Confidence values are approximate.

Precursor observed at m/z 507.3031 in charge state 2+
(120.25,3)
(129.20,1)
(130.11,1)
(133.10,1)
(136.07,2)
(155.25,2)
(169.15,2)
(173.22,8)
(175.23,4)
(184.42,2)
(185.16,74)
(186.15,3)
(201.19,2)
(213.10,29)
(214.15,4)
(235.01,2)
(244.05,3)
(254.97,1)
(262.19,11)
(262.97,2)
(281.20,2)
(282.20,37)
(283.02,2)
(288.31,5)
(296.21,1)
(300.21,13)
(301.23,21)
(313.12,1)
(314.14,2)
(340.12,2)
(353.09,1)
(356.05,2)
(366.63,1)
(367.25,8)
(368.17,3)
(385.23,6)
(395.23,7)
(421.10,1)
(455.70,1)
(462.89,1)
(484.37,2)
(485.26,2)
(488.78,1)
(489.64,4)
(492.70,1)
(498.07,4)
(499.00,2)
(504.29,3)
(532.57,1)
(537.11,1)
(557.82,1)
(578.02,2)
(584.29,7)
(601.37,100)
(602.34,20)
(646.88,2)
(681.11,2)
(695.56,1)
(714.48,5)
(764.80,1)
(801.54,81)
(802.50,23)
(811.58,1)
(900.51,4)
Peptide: LVSIPLESR
Conf.: 99%
Modified residues: none; Molecular formula: C45H80N12O14; Cleavages seen: 7 of 8; Protein: N-acetyl-gamma-glutamyl-phosphate reductase (argC, A0A1S1P5A1); Residues: 35-43; Species: Methylorubrum extorquens
Annotation: y5 601.37; y7 801.54; a2 185.16; b3-H2O 282.20; b2 213.10; y7 M+1 802.50; y5 2+ 301.23; y5 M+1 602.34; b3 300.21; y2 262.19; b4-H2O 395.23; y5-NH3 584.29; a4 385.23; y6 714.48; y8 900.51; y1 175.23; y4 504.29

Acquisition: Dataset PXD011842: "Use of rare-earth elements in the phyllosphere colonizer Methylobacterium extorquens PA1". Organism: Methylorubrum extorquens PA1. Recorded for this sample: strain: PA1; material: bacterial cells; setting: in planta (Arabidopsis thaliana phyllosphere). Proteolysis: trypsin. The fragmentation method was HCD, and the measurements were made on Orbitrap Fusion. Fragment masses are of low resolution, good to about 0.5 m/z.